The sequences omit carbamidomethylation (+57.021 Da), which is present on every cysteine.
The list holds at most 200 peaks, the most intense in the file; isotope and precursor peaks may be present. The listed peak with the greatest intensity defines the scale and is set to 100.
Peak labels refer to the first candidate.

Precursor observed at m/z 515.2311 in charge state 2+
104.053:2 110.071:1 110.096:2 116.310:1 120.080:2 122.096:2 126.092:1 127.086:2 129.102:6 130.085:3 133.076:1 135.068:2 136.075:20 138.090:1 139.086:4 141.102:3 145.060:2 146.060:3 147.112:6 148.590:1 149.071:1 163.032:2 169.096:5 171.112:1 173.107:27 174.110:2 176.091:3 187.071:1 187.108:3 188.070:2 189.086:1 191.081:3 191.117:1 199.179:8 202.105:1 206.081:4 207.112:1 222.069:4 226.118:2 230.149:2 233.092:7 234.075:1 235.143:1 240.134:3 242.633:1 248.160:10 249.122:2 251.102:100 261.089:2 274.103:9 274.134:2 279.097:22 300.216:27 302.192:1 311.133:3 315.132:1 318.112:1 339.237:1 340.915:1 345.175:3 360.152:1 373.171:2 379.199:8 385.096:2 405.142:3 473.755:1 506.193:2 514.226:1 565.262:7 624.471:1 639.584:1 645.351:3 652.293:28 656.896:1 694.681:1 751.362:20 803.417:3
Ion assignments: 147.112 y(1) +K, 248.160 y(2) +T, 379.199 y(3) +M, 565.262 y(5) +GE, 652.293 y(6) +S, 751.362 y(7) +V, 279.097 b(2) +DY, 129.102 y(1)-H2O, 130.085 y(1)-NH3, 230.149 y(2)-H2O, 261.089 b(2)-H2O, 360.152 b(3)-H2O, 251.102 a(2), 145.060 int SG, 169.096 int VS-H2O, 187.071 int GE, 187.108 int VS, 274.103 int SGE, 318.112 int GEM, 373.171 int VSGE, 405.142 int SGEM, 104.053 immonium M, 136.075 immonium Y
Sequence: DYVSGEMTK, 99%
Modifications: none | Mass error: -0.8 ppm | Explained intensity: 62% | Cleavages seen: 6 of 8 | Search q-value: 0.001 | Source protein: Cytochrome b5 heme-binding domain-containing protein (DASC09_027020, A0AAV5QLF2) | Position in protein: 305-313 | Precursor neutral mass: 1028.448 Da

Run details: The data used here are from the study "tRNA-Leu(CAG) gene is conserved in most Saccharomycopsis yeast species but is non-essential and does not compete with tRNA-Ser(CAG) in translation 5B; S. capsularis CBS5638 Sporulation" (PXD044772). The specimen is from Saccharomycopsis capsularis. Recorded for this sample: strain: CBS5638; material: cells; treatment: sporulation; time: 24 days; medium: YM agar. Digestion was done with trypsin. Mass spectrometer used: Q Exactive. These are deconvoluted peaks, so an ion of higher charge, the precursor included, can appear at its 1+ m/z.